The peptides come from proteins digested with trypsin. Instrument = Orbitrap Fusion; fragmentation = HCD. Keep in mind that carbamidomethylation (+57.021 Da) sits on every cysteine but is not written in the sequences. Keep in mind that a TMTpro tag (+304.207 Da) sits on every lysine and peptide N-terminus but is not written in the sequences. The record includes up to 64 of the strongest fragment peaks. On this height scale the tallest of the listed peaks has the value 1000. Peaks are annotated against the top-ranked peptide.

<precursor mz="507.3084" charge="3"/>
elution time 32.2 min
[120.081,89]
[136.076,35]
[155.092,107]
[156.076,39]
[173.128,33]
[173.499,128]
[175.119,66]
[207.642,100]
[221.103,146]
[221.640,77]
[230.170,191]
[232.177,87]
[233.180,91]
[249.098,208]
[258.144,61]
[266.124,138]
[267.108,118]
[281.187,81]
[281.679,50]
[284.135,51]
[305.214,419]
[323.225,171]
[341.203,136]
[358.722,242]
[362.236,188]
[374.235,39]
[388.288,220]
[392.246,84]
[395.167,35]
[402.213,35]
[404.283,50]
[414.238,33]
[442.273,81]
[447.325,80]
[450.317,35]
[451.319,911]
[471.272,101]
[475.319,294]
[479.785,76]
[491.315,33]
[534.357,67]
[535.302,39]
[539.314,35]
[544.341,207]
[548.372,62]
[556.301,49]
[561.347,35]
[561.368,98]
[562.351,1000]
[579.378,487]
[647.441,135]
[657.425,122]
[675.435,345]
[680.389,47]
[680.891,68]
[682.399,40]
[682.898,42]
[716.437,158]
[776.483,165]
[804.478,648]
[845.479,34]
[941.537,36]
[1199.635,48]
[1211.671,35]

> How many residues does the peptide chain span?
It has 8 residues.

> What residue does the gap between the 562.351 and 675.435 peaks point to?
Observed 113.084, residue mass 113.084, matched to leucine or isoleucine (L/I).

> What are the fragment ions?
internal EH-H2O (249.098), internal HQ (266.124), internal EH (267.108), y_2-NH3++ (281.679), cleaved tag (305.214), y_3++ (358.722), b_1 (362.236), internal EHQ (395.167), y_4-H2O++ (414.238), a_2 (447.325), y_1 (451.319), b_6++ (471.272), b_2 (475.319), y_5++ (479.785), a_3 (534.357), b_7++ (535.302), b_3-H2O (544.341), y_2-H2O (561.368), b_3 (562.351), y_2 (579.378), a_4 (647.441), b_4-H2O (657.425), b_4 (675.435), y_3 (716.437), a_5 (776.483), b_5 (804.478), y_4 (845.479), b_6 (941.537)

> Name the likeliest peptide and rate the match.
{"GLSLEHQK": 0.99}

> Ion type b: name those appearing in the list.
b1, b2, b3, b4, b5, b6 and b7.

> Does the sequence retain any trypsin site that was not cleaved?
The peptide contains none.